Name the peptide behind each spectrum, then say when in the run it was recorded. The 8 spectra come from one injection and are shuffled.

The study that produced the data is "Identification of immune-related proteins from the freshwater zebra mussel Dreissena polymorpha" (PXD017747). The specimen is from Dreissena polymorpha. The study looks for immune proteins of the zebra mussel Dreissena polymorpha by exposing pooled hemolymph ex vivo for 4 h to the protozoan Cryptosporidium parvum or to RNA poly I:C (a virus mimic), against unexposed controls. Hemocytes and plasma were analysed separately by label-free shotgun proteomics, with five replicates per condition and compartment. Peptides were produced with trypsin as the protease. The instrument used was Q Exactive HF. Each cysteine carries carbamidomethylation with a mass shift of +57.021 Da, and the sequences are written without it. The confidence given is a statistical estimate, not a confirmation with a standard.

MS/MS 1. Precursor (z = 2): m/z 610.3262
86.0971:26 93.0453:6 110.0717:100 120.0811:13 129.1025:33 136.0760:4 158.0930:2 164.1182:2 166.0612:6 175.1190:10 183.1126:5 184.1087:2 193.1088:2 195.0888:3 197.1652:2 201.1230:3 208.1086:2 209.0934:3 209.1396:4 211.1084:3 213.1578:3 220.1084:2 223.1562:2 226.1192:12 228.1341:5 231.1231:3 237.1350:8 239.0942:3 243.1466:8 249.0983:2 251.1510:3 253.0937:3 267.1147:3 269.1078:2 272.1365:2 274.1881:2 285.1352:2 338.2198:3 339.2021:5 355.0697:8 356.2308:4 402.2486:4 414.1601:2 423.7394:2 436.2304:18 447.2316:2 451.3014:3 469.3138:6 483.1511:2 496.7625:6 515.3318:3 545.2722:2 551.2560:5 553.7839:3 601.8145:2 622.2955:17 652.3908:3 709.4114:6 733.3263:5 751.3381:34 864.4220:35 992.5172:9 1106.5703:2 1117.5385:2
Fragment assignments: 175.1190 -> y1; 436.2304 -> y3; 551.2560 -> y4; 622.2955 -> y5; 751.3381 -> y6; 864.4220 -> y7; 992.5172 -> y8; 496.7625 -> y8 2+; 1106.5703 -> y9; 553.7839 -> y9 2+; 228.1341 -> b2; 356.2308 -> b3; 469.3138 -> b4; 158.0930 -> y1-NH3; 272.1365 -> y2-NH3; 733.3263 -> y6-H2O; 545.2722 -> y9-NH3 2+; 211.1084 -> b2-NH3; 338.2198 -> b3-H2O; 339.2021 -> b3-NH3; 451.3014 -> b4-H2O; 601.8145 -> precursor-NH3 2+; 243.1466 -> internal NK; 86.0971 -> imm(L/I); 120.0811 -> imm(F)
Sequence: INKLEADFNR
Match probability: 99%
Elution time: 35.7 minutes

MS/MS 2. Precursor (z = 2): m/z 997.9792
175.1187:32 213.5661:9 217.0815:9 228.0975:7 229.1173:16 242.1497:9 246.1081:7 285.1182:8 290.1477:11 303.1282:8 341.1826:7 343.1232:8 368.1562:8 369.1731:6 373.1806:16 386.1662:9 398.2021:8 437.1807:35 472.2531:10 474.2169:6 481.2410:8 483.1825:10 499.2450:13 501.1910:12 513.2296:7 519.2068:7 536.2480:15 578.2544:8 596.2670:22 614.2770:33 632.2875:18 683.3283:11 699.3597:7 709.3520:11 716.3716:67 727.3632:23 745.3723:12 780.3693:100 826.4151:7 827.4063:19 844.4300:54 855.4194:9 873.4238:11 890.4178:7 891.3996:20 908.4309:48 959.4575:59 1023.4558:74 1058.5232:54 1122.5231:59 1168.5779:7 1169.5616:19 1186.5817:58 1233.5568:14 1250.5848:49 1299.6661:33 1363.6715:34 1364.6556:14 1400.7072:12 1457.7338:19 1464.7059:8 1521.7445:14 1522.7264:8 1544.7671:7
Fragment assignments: 175.1187 -> y1; 290.1477 -> y2; 437.1807 -> y3; 536.2480 -> y4; 683.3283 -> y5; 780.3693 -> y6; 908.4309 -> y7; 1023.4558 -> y8; 1122.5231 -> y9; 1250.5848 -> y10; 1363.6715 -> y11; 1464.7059 -> y12; 1521.7445 -> y13; 229.1173 -> b2; 474.2169 -> b5; 632.2875 -> b7; 745.3723 -> b8; 873.4238 -> b9; 373.1806 -> y3-CH4SO; 472.2531 -> y4-CH4SO; 716.3716 -> y6-CH4SO; 844.4300 -> y7-CH4SO; 890.4178 -> y7-H2O; 891.3996 -> y7-NH3; 959.4575 -> y8-CH4SO; 1058.5232 -> y9-CH4SO; 1186.5817 -> y10-CH4SO; 1233.5568 -> y10-NH3; 1299.6661 -> y11-CH4SO; 1400.7072 -> y12-CH4SO; 1457.7338 -> y13-CH4SO; 1544.7671 -> y14-CH4SO; 369.1731 -> b4-H2O; 513.2296 -> b6-H2O; 614.2770 -> b7-H2O; 727.3632 -> b8-H2O; 855.4194 -> b9-H2O; 217.0815 -> internal DT; 228.0975 -> internal TGS-H2O; 242.1497 -> internal LQ; 246.1081 -> internal TGS; 303.1282 -> internal TGSG
Sequence: LDTGSGTLQVDQPFVM[Oxidation]DR
Match probability: 99%
Elution time: 67.0 minutes

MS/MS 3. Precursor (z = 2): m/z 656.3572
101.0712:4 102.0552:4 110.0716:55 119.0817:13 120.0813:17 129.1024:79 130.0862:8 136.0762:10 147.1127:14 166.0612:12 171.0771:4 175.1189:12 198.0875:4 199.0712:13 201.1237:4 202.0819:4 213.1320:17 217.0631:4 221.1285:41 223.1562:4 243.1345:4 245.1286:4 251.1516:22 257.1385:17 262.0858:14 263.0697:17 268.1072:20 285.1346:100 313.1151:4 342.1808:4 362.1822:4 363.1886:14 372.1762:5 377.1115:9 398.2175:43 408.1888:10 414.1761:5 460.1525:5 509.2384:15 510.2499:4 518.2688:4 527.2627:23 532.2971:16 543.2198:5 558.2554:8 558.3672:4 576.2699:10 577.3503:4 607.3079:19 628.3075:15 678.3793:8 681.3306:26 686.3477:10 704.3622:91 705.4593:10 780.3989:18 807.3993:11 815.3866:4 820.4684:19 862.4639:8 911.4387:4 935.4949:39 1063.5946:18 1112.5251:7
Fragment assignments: 147.1127 -> y1; 558.3672 -> y5; 820.4684 -> y7; 935.4949 -> y8; 1063.5946 -> y9; 532.2971 -> y9 2+; 129.1024 -> y1-H2O; 130.0862 -> y1-NH3; 221.1285 -> a2; 120.0813 -> imm(F)
Sequence: TFKDDFGVVRK
Match probability: 99%
Likely co-fragmented peptide: LSSNMVYQQSR [z=2] - 175.1189 -> y1; 201.1237 -> b2; 518.2688 -> y4; 681.3306 -> y5; 780.3989 -> y6; 911.4387 -> y7
Elution time: 36.2 minutes

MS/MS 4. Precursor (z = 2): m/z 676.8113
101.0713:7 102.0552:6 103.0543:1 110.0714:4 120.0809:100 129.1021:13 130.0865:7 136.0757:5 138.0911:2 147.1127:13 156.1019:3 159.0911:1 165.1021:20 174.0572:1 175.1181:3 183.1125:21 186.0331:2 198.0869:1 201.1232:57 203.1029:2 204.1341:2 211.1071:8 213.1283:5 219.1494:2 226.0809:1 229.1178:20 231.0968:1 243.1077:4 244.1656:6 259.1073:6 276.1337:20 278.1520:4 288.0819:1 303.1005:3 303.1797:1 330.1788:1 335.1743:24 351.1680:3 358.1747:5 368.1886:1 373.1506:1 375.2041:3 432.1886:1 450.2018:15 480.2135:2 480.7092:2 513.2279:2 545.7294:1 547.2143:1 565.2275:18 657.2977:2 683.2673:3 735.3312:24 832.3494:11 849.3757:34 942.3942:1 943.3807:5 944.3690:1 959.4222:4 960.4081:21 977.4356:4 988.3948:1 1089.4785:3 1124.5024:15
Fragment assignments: 147.1127 -> y1; 278.1520 -> y2; 335.1743 -> y3; 450.2018 -> y4; 565.2275 -> y5; 735.3312 -> y7; 849.3757 -> y8; 977.4356 -> y9; 1124.5024 -> y10; 229.1178 -> b2; 129.1021 -> y1-H2O; 130.0865 -> y1-NH3; 432.1886 -> y4-H2O; 547.2143 -> y5-H2O; 832.3494 -> y8-NH3; 959.4222 -> y9-H2O; 960.4081 -> y9-NH3; 480.2135 -> y9-H2O 2+; 480.7092 -> y9-NH3 2+; 211.1071 -> b2-H2O; 358.1747 -> b3-H2O; 657.2977 -> b6-H2O; 102.0552 -> a1; 201.1232 -> a2; 243.1077 -> internal QN; 276.1337 -> internal FQ; 288.0819 -> internal DDG; 375.2041 -> internal VFQ; 101.0713 -> imm(Q); 120.0809 -> imm(F)
Sequence: EVFQNGLDDGMK
Match probability: 99%
Elution time: 52.2 minutes

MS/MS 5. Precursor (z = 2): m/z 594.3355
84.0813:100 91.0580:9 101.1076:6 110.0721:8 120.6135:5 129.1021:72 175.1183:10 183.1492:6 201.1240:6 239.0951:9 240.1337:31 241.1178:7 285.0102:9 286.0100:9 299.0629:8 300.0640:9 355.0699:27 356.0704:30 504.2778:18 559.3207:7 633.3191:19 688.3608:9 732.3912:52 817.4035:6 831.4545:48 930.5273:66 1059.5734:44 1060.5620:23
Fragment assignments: 175.1183 -> y1; 504.2778 -> y4; 633.3191 -> y5; 732.3912 -> y6; 831.4545 -> y7; 930.5273 -> y8; 1059.5734 -> y9; 240.1337 -> b2-H2O; 241.1178 -> b2-NH3; 101.1076 -> a1; 201.1240 -> internal TV; 84.0813 -> imm(K-NH3)
Sequence: KEVVVEETVR
Match probability: 99%
Elution time: 26.3 minutes

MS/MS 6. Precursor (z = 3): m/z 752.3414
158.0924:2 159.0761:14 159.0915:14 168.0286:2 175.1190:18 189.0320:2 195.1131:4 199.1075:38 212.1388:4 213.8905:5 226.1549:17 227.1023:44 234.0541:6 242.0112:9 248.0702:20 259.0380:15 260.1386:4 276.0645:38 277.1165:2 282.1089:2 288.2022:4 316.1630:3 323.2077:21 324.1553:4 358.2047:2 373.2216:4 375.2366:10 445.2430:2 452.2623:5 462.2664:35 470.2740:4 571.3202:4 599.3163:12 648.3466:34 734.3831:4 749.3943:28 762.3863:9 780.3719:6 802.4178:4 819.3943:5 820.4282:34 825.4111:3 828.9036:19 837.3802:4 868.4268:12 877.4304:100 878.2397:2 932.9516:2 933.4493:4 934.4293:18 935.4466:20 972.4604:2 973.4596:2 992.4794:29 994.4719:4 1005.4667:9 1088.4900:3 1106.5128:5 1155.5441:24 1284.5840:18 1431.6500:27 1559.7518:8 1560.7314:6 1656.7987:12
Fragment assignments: 175.1190 -> y1; 288.2022 -> y2; 375.2366 -> y3; 462.2664 -> y4; 648.3466 -> y5; 749.3943 -> y6; 820.4282 -> y7; 992.4794 -> y9; 1155.5441 -> y10; 1284.5840 -> y11; 1431.6500 -> y12; 1559.7518 -> y13; 780.3719 -> y13 2+; 1656.7987 -> y14; 828.9036 -> y14 2+; 877.4304 -> y15 2+; 276.0645 -> b2; 158.0924 -> y1-NH3; 358.2047 -> y3-NH3; 445.2430 -> y4-NH3; 316.1630 -> y5-NH3 2+; 802.4178 -> y7-H2O; 868.4268 -> y15-H2O 2+; 932.9516 -> y16-H2O 2+; 248.0702 -> a2; 195.1131 -> internal PP; 199.1075 -> internal PE-CO; 226.1549 -> internal PK; 227.1023 -> internal PE; 277.1165 -> internal FE; 323.2077 -> internal PPK; 324.1553 -> internal PEP; 373.2216 -> internal PKF; 470.2740 -> internal PPKF; 599.3163 -> internal PPKFE; 762.3863 -> internal PPKFEY; 159.0915 -> imm(W); 933.4493 -> y16-H2O 2+ isotope
Sequence: DCPEPPKFEYGDATWSSLR
Match probability: 99%
Elution time: 69.5 minutes

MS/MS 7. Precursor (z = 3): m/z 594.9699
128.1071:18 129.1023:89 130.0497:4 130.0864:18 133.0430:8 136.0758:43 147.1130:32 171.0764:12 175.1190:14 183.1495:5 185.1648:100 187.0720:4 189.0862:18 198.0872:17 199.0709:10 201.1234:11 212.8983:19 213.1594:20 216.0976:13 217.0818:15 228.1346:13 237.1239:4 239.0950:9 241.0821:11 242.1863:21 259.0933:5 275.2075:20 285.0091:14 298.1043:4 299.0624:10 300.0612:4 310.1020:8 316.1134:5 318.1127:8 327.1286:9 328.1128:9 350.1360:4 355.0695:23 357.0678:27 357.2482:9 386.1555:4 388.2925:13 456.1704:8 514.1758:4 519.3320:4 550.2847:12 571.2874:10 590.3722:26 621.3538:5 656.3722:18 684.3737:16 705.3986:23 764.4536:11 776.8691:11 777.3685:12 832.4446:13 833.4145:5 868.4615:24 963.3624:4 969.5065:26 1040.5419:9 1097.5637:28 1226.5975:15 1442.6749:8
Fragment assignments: 147.1130 -> y1; 275.2075 -> y2; 388.2925 -> y3; 519.3320 -> y4; 590.3722 -> y5; 705.3986 -> y6; 868.4615 -> y7; 969.5065 -> y8; 1040.5419 -> y9; 1097.5637 -> y10; 1226.5975 -> y11; 1442.6749 -> y13; 213.1594 -> b2; 129.1023 -> y1-H2O; 130.0864 -> y1-NH3; 776.8691 -> y14-H2O 2+; 777.3685 -> y14-NH3 2+; 185.1648 -> a2; 187.0720 -> internal EG; 189.0862 -> internal SE-CO; 198.0872 -> internal QS-H2O; 199.0709 -> internal SE-H2O; 216.0976 -> internal QS; 217.0818 -> internal SE; 228.1346 -> internal VQ; 241.0821 -> internal EE-H2O; 242.1863 -> internal LK; 259.0933 -> internal EE; 298.1043 -> internal EEG-H2O; 316.1134 -> internal EEG; 318.1127 -> internal DAM; 350.1360 -> internal YDA; 136.0758 -> imm(Y)
Sequence: IVQSEEGATYDAMLKK
Match probability: 99%
Elution time: 44.1 minutes

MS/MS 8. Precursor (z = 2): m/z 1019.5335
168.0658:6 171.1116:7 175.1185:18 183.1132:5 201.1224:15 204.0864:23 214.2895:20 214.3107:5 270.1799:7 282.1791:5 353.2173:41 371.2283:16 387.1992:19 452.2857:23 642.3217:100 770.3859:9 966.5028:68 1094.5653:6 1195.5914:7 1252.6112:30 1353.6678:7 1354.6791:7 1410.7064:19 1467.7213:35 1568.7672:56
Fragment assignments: 175.1185 -> y1; 387.1992 -> y3; 642.3217 -> y6; 770.3859 -> y7; 966.5028 -> y9; 1094.5653 -> y10; 1195.5914 -> y11; 1252.6112 -> y12; 1353.6678 -> y13; 1410.7064 -> y14; 1467.7213 -> y15; 1568.7672 -> y16; 171.1116 -> b2; 270.1799 -> b3; 371.2283 -> b4; 353.2173 -> b4-H2O; 452.2857 -> b5-H2O; 183.1132 -> internal VT-H2O; 201.1224 -> internal VT; 1354.6791 -> y13 isotope
Sequence: AVVTVTGGTGTQPVQPGTPDR
Match probability: 99%
Elution time: 45.8 minutes